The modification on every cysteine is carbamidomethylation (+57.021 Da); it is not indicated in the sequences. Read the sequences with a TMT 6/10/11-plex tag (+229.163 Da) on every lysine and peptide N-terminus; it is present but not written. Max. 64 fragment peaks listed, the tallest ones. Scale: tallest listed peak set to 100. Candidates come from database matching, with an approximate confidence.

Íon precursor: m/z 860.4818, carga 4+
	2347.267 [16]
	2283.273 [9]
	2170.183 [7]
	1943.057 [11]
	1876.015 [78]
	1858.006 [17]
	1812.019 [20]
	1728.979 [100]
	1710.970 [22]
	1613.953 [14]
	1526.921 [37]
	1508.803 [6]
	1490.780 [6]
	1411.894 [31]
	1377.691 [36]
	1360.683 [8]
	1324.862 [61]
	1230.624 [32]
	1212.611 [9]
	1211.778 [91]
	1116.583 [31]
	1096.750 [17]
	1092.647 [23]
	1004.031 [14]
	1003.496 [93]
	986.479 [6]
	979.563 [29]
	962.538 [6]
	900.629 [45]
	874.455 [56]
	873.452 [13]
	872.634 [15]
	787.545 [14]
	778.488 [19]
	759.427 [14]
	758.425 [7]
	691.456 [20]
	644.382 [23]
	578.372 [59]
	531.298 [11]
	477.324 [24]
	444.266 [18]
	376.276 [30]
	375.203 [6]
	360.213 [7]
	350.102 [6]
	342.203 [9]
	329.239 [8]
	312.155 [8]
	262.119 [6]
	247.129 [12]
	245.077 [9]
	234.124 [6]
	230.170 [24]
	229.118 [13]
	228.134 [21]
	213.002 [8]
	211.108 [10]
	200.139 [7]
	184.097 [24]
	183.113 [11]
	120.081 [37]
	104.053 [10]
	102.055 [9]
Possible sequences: {"KISIPVDISDSDM(ox)MLNIINSSITTK": "leaning", "KISIPVDISDSDMM(ox)LNIINSSITTK": "doubtful"}
Protein: T-complex protein 1 subunit gamma (CCT3, P49368)
Location: 139-163
Protein's organism: Homo sapiens
Observed mass: 3437.898 Da
Fragment ions, taking the likeliest candidate: 1728.979 b(12); 1211.778 b(7); 1876.015 b(13); 1324.862 b(8); 578.372 y(3); 900.629 b(4); 1526.921 b(10); 1411.894 b(9); 376.276 y(1); 979.563 y(7); 477.324 y(2); 230.170 cleaved tag; 1092.647 y(8); 1710.970 b(12)-H2O; 228.134 int(LN); 1812.019 b(13)-CH4SO; 691.456 y(4); 778.488 y(5); 1858.006 b(13)-H2O; 1096.750 b(6); 2347.267 b(17); 872.634 a(4); 1613.953 b(11); 1004.031 b(14)(2+); 787.545 b(3); 229.118 int(DI); 1943.057 b(14)-CH4SO; 104.053 M immonium; 2283.273 b(17)-CH4SO; 1212.611 y(20)-H2O(2+); 312.155 int(PVD); 200.139 int(LN-CO); 2170.183 b(16)-CH4SO; 350.102 int(SDM(ox)); 962.538 y(7)-NH3

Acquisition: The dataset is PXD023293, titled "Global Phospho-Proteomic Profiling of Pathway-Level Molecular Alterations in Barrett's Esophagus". Sample organism: Homo sapiens. Sample details: material: esophageal biopsy; multiplexed: Barrett's esophagus, paired adjacent normal and non-Barrett's control biopsies. Proteins were subjected to digestion with trypsin. Data were collected on Q Exactive HF-X. These are deconvoluted peaks, so an ion of higher charge, the precursor included, can appear at its 1+ m/z.